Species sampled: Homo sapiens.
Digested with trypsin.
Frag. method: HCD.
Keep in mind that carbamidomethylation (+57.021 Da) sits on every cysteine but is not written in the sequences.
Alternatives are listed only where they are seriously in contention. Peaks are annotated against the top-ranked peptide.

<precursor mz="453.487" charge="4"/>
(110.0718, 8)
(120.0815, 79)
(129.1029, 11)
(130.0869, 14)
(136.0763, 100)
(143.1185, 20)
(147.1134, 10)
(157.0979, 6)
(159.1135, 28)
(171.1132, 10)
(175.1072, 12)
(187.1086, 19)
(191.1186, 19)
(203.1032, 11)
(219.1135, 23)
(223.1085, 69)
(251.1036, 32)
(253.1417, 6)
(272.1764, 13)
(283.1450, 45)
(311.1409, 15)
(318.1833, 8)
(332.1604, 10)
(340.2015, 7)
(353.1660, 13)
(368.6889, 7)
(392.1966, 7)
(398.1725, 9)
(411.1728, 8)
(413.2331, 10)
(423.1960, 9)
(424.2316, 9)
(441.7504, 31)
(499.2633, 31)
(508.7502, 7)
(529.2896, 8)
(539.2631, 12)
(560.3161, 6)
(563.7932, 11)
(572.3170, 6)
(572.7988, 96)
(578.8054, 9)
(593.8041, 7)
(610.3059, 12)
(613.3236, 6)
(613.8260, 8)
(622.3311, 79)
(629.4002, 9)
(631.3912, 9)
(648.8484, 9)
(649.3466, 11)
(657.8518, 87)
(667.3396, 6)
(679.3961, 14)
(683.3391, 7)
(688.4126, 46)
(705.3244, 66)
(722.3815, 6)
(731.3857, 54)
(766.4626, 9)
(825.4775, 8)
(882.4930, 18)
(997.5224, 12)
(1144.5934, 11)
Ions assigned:
mz,ion
147.1134,y1+ +K
631.3912,y6+
688.4126,y7+ +G
825.4775,y8+ +H
882.4930,y9+ +G
441.7504,y9++
997.5224,y10+ +D
499.2633,y10++
1144.5934,y11+ +F
572.7988,y11++
622.3311,y12++ +V
657.8518,y13++ +A
731.3857,y14++ +F
187.1086,b2+ +VS
129.1029,y1-H2O+
130.0869,y1-NH3+
563.7932,y11-H2O++
613.3236,y12-H2O++
613.8260,y12-NH3++
648.8484,y13-H2O++
722.3815,y14-H2O++
332.1604,b3-H2O+
159.1135,a2+
143.1185,int(AV-CO)
171.1132,int(AV)
191.1186,int(FA-CO)
219.1135,int(FA)
223.1085,int(SY-CO)
251.1036,int(SY)
283.1450,int(YF-CO)
311.1409,int(YF)
318.1833,int(FAV)
398.1725,int(SYF)
110.0718,H immonium
120.0815,F immonium
136.0763,Y immonium
649.3466,y13-H2O++ isotope
Likeliest peptide: VSYFAVFDGHGGIRASK (confident)
Mods: none
Calculated mass: 1809.9162 Da
Species: Homo sapiens
Residues the ladder does not order: V1-S2, G12-S16